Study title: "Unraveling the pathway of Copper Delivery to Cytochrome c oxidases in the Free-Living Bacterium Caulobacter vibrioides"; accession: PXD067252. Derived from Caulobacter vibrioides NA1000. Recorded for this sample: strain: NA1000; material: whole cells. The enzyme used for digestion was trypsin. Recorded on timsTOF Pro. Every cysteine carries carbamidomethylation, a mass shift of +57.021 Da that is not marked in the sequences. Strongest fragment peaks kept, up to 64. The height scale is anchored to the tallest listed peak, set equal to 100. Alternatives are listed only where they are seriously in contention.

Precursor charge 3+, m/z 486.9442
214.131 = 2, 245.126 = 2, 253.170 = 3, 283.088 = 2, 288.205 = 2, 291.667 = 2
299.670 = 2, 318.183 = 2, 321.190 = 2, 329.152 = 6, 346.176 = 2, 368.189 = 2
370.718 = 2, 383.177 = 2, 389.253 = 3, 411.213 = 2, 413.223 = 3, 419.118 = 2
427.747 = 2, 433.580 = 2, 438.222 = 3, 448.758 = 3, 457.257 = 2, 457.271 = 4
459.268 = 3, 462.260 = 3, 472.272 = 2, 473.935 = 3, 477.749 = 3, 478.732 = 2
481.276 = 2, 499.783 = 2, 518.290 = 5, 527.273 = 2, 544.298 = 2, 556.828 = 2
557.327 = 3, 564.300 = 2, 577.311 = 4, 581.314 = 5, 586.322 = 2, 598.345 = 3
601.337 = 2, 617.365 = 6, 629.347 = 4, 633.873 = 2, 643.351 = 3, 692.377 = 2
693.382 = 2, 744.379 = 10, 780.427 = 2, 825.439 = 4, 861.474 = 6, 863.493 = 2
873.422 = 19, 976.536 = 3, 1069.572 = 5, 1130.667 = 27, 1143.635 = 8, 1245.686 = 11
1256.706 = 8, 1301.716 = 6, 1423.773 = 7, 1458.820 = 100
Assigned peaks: y2+ +LR at 288.21; y3+ +T at 389.25; y4+ +E at 518.29; y5+ +V at 617.37; y7+ +PF at 861.47; y9+ +IR at 1130.67; y10+ +D at 1245.69; b2+ +GR at 214.13; b3+ +D at 329.15; b5+ +IR at 598.35; b5++ at 299.67; b10++ at 586.32; y9-H2O++ at 556.83; y9-NH3++ at 557.33; b5-NH3+ at 581.31; b7-NH3+ at 825.44; b7-NH3++ at 413.22; b8-H2O++ at 462.26; b9-NH3++ at 527.27; b10-H2O++ at 577.31; prec-NH3+++ at 481.28; prec+ at 1458.82
Possible sequences: {"GRDIRPFVETLR": "near certain"}
Monoisotopic mass: 1457.8103 Da
Intensity explained: 59%
Protein match: Glycosyltransferase family 99 protein WbsX (CCNA_00669, A0A0H3C4C1)
Residues: 651-662
Taxon: Caulobacter vibrioides
Precursor neutral mass: 1457.811 Da
Order not shown by the fragments: G1-R2, I4-R5, P6-F7, L11-R12